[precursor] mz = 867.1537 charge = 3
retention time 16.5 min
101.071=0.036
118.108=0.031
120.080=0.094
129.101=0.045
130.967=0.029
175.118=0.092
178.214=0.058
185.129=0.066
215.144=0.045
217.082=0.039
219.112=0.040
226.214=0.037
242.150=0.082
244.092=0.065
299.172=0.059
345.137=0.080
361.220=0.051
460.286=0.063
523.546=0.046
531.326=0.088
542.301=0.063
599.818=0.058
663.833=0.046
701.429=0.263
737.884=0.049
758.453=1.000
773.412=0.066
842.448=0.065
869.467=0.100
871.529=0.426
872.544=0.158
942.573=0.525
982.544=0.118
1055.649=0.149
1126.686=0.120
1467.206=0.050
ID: IQDKPSSILTDQFALALGGIAVVSR 99%
Mods: none | Calculated monoisotopic mass: 2598.4381 Da | Precursor error: +0.4 ppm | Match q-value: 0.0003 | Observed mass: 2598.439 Da | Residues whose order the peaks leave open: I1-Q2, D3-I8, Q12-F13, G19-I20, V23-S24
Peak identities: y8 = 758.453, y10 = 942.573, y9 = 871.529, y7 = 701.429, y11 = 1055.649, y12 = 1126.686, b9 = 982.544, b8 = 869.467, Imm-F = 120.080, y1 = 175.118, y5 = 531.326, b2 = 242.150, internal TDQ = 345.137, internal AL = 185.129, internal QD = 244.092, y4 = 460.286, b10^2+ = 542.301, internal ALGG = 299.172, b11^2+ = 599.818, y3 = 361.220, internal FA = 219.112, internal TD = 217.082, Imm-Q = 101.071

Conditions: Enzyme: trypsin. Spectra were acquired on Orbitrap Fusion Lumos.